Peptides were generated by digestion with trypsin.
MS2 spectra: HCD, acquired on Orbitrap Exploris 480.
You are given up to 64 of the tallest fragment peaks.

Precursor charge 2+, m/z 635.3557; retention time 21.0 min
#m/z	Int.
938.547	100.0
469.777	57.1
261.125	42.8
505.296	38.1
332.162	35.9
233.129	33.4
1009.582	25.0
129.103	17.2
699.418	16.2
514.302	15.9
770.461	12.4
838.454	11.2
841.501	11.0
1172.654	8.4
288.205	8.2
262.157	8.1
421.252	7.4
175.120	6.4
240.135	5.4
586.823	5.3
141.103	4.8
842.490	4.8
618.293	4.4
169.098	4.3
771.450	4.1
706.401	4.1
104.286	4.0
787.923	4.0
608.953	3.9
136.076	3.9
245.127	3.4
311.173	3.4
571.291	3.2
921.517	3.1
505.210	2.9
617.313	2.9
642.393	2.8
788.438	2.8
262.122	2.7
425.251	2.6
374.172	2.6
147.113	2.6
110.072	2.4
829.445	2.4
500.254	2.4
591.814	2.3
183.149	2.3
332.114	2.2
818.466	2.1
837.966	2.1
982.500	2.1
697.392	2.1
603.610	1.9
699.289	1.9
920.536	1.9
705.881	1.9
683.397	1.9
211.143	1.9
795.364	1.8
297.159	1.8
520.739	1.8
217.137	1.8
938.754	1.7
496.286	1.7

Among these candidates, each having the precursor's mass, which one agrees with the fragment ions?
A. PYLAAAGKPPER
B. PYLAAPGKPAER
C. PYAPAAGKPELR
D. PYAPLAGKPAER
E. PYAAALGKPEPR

Result: C, PYAPAAGKPELR. Matched b and y ions per candidate: 6 for A, 6 for B, 19 for C, 11 for D and 9 for E.

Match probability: 99%
Peak annotations: y9 (938.547), y9 2+ (469.777), b2 (261.125), y10 2+ (505.296), b3 (332.162), a2 (233.129), y10 (1009.582), y6 (699.418), y4 (514.302), y7 (770.461), y8 (841.501), y11 (1172.654), y2 (288.205), y8 2+ (421.252), y1 (175.120), int. APA (240.135), y11 2+ (586.823), int. AP-CO (141.103), int. AP (169.098), imm Y (136.076), int. APAA (311.173), b6 (571.291), y9-NH3 (921.517), y5 (642.393), int. PAAGK (425.251), b5 (500.254), b10 (982.500), y9-H2O (920.536), int. PAAG (297.159), y4-H2O (496.286)